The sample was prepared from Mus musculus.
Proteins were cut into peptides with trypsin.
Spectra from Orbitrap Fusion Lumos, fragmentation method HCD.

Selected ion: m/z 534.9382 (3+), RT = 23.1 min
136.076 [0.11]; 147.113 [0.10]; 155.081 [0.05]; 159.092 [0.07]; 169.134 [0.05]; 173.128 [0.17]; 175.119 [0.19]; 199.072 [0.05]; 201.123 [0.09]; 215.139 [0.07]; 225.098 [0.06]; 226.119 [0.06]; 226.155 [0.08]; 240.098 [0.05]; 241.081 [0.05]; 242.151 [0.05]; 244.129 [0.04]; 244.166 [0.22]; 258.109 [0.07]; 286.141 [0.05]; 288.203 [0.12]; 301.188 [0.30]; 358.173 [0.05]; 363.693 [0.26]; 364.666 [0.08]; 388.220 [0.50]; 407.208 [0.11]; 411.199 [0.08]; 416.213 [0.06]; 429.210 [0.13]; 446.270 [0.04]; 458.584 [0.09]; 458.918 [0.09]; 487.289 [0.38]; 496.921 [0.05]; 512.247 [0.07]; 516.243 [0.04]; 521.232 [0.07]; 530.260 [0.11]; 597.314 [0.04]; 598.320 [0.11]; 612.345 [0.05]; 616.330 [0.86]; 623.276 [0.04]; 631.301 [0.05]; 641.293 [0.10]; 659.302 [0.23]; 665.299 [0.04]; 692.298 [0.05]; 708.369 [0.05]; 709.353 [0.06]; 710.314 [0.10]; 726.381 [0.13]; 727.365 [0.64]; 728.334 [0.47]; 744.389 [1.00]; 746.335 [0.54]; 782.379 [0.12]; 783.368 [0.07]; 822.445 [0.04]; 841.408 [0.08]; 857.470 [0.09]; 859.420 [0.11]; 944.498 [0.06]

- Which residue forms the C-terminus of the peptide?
  K, that is, lysine.

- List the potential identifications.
  GGDKATESLQEVSGPK [confident, 99%]

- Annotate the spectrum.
  y1+	147.11
internal-GP	155.08
internal-SL-CO	173.13
internal-SL	201.12
y2-H2O+	226.16
internal-QE-H2O	240.10
internal-LQ	242.15
internal-DK	244.13
y2+	244.17
internal-QE	258.11
y3+	301.19
b4+	358.17
y7-H2O++	363.69
b8-H2O++	364.67
y4+	388.22
b5-H2O+	411.20
internal-DKAT	416.21
b5+	429.21
y13+++	458.58
y13+++ isotope	458.92
y5+	487.29
y14+++	496.92
b6-H2O+	512.25
b6+	530.26
y6-H2O+	598.32
y6+	616.33
a7+	631.30
b7-H2O+	641.29
b7+	659.30
y7-H2O+	726.38
y7-NH3+	727.37
y7+	744.39
b8+	746.34
b9-H2O+	841.41
y8+	857.47
b9+	859.42
y9+	944.50